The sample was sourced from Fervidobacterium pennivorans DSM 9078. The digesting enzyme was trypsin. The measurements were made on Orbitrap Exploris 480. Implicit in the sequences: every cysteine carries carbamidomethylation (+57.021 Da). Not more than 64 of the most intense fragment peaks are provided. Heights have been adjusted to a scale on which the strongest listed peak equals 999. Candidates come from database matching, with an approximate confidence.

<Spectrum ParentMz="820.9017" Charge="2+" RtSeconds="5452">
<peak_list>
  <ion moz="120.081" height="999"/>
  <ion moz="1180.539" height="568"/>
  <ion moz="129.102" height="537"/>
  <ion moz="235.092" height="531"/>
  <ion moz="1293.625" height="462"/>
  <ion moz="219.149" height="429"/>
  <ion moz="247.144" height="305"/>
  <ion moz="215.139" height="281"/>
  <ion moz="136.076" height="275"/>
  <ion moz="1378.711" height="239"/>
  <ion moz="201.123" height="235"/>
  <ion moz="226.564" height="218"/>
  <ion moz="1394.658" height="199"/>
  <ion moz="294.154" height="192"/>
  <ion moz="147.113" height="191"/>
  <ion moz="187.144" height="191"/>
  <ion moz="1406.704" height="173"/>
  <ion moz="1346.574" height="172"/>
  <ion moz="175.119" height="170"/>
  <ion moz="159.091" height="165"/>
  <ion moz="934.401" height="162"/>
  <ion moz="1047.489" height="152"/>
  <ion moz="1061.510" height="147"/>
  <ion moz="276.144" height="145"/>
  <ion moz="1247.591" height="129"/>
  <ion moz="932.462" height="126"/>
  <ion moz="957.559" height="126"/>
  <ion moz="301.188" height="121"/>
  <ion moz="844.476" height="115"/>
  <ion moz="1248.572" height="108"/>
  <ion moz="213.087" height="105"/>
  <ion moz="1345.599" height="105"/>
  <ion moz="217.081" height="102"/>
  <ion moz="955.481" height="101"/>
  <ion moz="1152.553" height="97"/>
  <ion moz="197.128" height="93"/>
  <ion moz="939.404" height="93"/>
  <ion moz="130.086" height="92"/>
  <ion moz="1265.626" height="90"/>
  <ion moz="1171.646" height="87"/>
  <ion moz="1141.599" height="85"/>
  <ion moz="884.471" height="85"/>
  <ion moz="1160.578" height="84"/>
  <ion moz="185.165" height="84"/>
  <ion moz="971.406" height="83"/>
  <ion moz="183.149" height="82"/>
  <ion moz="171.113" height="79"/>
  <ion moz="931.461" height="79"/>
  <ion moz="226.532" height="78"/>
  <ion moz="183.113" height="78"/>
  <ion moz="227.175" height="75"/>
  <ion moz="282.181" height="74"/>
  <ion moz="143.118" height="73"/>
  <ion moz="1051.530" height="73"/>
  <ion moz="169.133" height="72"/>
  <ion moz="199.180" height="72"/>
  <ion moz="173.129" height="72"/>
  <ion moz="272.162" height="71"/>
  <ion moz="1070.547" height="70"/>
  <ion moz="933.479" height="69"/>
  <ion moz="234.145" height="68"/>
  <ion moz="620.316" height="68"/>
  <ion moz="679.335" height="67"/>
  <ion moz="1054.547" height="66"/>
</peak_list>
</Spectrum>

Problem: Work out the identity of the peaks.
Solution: 235.092 -> y2, 932.462 -> y8, 1061.510 -> y9, 1247.591 -> y10, 1394.658 -> y11, 247.144 -> b2, 1180.539 -> b9, 1293.625 -> b10, 1406.704 -> b11, 217.081 -> y2-H2O, 219.149 -> a2, 1152.553 -> a9, 1265.626 -> a10, 1378.711 -> a11, 187.144 -> internal-IT-CO, 197.128 -> internal-IT-H2O, 199.180 -> internal-II-CO, 215.139 -> internal-IT, 227.175 -> internal-II, 120.081 -> F immonium, 159.091 -> W immonium

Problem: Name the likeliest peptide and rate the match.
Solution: {"FVFWEARDEIITD": "99%"}

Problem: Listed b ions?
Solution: b2, b9, b10 and b11.

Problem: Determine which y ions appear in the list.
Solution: y2, y8, y9, y10 and y11.